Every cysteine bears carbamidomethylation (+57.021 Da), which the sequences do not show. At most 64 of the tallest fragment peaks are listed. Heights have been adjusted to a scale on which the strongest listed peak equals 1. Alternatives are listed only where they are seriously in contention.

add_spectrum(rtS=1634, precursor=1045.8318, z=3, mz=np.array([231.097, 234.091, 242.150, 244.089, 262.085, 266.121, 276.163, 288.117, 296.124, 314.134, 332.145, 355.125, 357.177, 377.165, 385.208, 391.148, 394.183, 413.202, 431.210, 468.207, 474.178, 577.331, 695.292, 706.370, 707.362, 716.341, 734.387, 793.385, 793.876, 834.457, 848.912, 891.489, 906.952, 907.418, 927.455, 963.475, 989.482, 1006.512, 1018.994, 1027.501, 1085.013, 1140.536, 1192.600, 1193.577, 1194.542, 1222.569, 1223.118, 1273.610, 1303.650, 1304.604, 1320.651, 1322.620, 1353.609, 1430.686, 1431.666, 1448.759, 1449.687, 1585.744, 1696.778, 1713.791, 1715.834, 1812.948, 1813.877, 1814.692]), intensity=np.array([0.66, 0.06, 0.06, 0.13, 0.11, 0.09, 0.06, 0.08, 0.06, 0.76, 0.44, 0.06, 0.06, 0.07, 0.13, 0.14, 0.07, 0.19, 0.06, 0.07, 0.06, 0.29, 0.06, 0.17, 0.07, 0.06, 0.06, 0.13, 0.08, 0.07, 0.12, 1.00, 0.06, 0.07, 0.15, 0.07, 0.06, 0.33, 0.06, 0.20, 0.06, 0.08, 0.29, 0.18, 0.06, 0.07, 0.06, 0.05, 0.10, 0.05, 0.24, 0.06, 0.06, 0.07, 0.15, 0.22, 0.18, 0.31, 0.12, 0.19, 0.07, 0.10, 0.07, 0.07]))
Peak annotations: [(276.163, "y2"), (577.331, "y5"), (706.370, "y6"), (834.457, "y7"), (891.489, "y8"), (1006.512, "y9"), (1192.600, "y10"), (1320.651, "y11"), (1585.744, "y13"), (793.385, "y13 2+"), (906.952, "y15 2+"), (231.097, "b2"), (332.145, "b3"), (431.210, "b4"), (989.482, "y9-NH3"), (1431.666, "y12-NH3"), (716.341, "y12-NH3 2+"), (1696.778, "y14-NH3"), (848.912, "y14-NH3 2+"), (1018.994, "y18-NH3 2+"), (1140.536, "y20-NH3 2+"), (314.134, "b3-H2O"), (413.202, "b4-H2O"), (234.091, "internal-CT-CO"), (242.150, "internal-GAL"), (262.085, "internal-CT"), (357.177, "internal-DGAL"), (394.183, "internal-QHQ")]
First choice: TETVCTFQDGALVQHQQWDGKESTITR
How sure: very strong
PTMs: only the fixed ones
Chemical formula: C133H207N39O47S
Share of listed intensity explained: 64%
Bond coverage: 13 of 26
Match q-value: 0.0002
Species: Mus musculus

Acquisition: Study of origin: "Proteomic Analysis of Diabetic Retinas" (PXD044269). Derived from Mus musculus. The digest was prepared with trypsin. Measured on LTQ Orbitrap Velos (HCD).